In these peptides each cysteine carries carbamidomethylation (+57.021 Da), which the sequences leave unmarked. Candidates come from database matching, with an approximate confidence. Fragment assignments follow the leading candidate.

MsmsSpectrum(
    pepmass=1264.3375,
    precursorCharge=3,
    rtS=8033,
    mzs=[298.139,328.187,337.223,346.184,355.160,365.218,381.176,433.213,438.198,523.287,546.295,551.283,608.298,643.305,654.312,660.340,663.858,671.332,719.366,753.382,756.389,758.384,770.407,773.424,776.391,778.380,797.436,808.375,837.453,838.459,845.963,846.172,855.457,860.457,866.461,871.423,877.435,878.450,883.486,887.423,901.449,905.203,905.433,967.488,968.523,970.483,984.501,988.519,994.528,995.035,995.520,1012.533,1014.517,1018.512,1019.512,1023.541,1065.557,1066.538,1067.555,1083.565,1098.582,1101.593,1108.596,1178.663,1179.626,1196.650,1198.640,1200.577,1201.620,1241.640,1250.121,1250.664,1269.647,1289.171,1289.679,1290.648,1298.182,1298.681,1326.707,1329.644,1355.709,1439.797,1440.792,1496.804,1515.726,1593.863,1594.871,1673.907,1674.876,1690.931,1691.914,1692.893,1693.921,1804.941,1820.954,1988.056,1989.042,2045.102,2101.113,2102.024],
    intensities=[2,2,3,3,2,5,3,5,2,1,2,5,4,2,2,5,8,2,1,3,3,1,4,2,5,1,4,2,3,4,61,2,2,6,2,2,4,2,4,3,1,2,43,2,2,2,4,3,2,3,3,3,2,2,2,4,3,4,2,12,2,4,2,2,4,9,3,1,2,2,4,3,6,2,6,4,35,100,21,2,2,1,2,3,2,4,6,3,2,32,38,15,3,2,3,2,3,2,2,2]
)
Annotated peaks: 298.139 -> internal-PAE, 328.187 -> b_3, 346.184 -> y_3, 355.160 -> internal-GPAE, 365.218 -> internal-LPPG, 381.176 -> internal-PPGE, 433.213 -> y_4, 438.198 -> internal-PPGEG, 546.295 -> y_5, 551.283 -> internal-PPGEGL, 643.305 -> y_6-NH3, 660.340 -> y_6, 663.858 -> y_12^2, 753.382 -> b_8-NH3, 756.389 -> y_7-NH3, 770.407 -> b_8, 773.424 -> y_7, 797.436 -> y_15^2, 837.453 -> y_16-NH3^2, 845.963 -> y_16^2, 860.457 -> y_8, 866.461 -> b_9-NH3, 883.486 -> b_9, 988.519 -> y_9, 994.528 -> y_19^2, 995.035 -> y_19^2 13C, 1012.533 -> b_10, 1014.517 -> y_20-NH3^2, 1065.557 -> b_11-H2O, 1066.538 -> b_11-NH3, 1083.565 -> b_11, 1101.593 -> y_10, 1179.626 -> b_12-NH3, 1196.650 -> b_12, 1289.171 -> y_26-H2O^2, 1289.679 -> y_26-NH3^2, 1298.182 -> y_26^2, 1298.681 -> y_26^2 13C, 1326.707 -> y_12, 1439.797 -> y_13, 1440.792 -> y_13 13C, 1496.804 -> y_14, 1593.863 -> y_15, 1594.871 -> y_15 13C, 1673.907 -> y_16-NH3, 1690.931 -> y_16, 1988.056 -> y_19, 1989.042 -> y_19 13C, 2045.102 -> y_20
Peptide matches:
  VLDLSGNALEALPPGEGLGPAEPPGLPQLQSLNLSGNR (confidence 99%)
Modified residues: none; Chemical formula: C166H272N46O55; Calculated monoisotopic mass: 3789.9901 Da; Precursor mass error: +0.1 ppm; Intensity explained: 66%; Cleavages seen: 21 of 37; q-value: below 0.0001; Neutral mass: 3789.991 Da; Residues whose order the peaks leave open: V1-D3, L4-A8, P13-L18, P20-E22, P27-Q28, G36-R38

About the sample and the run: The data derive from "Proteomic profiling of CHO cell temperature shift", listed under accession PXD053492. The biological material was derived from Cricetulus griseus. Recorded for this sample: strain: CHO-K1 (monoclonal antibody producing); material: cells; medium: SFM-II; treatment: temperature shift to 31 °C. Enzyme used for proteolysis: trypsin. The instrument was Orbitrap Eclipse, and the fragmentation method was HCD.